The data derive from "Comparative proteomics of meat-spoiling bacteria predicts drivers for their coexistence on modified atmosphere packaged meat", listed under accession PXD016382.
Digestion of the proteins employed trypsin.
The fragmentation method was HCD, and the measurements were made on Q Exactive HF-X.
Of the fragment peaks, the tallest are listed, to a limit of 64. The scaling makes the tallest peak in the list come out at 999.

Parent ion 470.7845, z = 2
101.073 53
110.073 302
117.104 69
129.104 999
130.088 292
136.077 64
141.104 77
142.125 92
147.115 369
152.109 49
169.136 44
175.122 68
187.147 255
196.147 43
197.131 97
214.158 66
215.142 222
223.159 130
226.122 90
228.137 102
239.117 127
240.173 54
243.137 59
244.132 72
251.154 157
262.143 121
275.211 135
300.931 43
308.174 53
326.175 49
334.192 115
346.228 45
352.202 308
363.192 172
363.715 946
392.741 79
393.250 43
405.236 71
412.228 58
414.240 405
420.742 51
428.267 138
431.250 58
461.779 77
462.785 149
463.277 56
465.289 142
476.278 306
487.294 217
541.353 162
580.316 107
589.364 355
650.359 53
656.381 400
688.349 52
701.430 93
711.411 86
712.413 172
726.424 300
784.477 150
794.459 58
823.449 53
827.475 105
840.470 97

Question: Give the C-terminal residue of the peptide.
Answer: Lysine, i.e. K.

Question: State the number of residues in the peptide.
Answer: Length: 8 residues.

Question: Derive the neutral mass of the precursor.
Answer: 939.554 Da. Working: subtract the proton mass 1.00728 from the m/z, then multiply by 2.

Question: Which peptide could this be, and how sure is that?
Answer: LTHILTDK
ID confidence: 99%

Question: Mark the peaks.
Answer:
m/z 110.073: imm H
m/z 129.104: y1-H2O
m/z 130.088: y1-NH3
m/z 147.115: y1
m/z 187.147: a2
m/z 197.131: b2-H2O
m/z 215.142: b2
m/z 223.159: internal HI-CO
m/z 239.117: internal TH
m/z 244.132: y2-H2O
m/z 251.154: internal HI
m/z 262.143: y2
m/z 334.192: b3-H2O
m/z 352.202: b3
m/z 363.192: y3
m/z 363.715: y6^2
m/z 405.236: y7-H2O^2
m/z 414.240: y7^2
m/z 461.779: precursor-H2O^2
m/z 465.289: b4
m/z 476.278: y4
m/z 589.364: y5
m/z 726.424: y6
m/z 827.475: y7

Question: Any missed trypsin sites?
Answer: Count: 0.

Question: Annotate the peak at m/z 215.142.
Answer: The peak at m/z 215.142 is assigned to b2, which represents the first 2 residues (LT), charge 1+.